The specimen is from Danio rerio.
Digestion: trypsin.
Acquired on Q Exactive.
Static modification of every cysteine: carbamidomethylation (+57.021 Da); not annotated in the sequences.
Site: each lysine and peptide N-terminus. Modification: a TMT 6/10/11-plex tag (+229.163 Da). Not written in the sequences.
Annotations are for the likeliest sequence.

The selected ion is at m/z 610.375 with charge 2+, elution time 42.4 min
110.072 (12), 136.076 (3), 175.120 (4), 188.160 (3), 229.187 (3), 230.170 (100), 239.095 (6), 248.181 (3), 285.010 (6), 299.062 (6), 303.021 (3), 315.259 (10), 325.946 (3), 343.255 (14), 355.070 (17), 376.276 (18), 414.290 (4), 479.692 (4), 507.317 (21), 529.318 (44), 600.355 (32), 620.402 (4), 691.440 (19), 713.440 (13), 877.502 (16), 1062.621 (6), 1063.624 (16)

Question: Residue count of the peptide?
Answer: 7 residues long.

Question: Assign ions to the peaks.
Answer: 230.17 cleaved tag, 315.26 a1, 343.26 b1, 376.28 y1, 414.29 b2, 507.32 y2, 529.32 b3, 600.36 b4, 620.40 y3, 691.44 y4, 713.44 b5, 877.50 y6

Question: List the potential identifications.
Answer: IADAIMK
How sure: 0.99

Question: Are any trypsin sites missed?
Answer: None.

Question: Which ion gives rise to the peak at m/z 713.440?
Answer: Ion b5 is the peak at m/z 713.440: the first 5 residues (IADAI), charge 1+.

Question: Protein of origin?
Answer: Fumarate hydratase, mitochondrial (fh, Q7SX99), residues 115 to 121.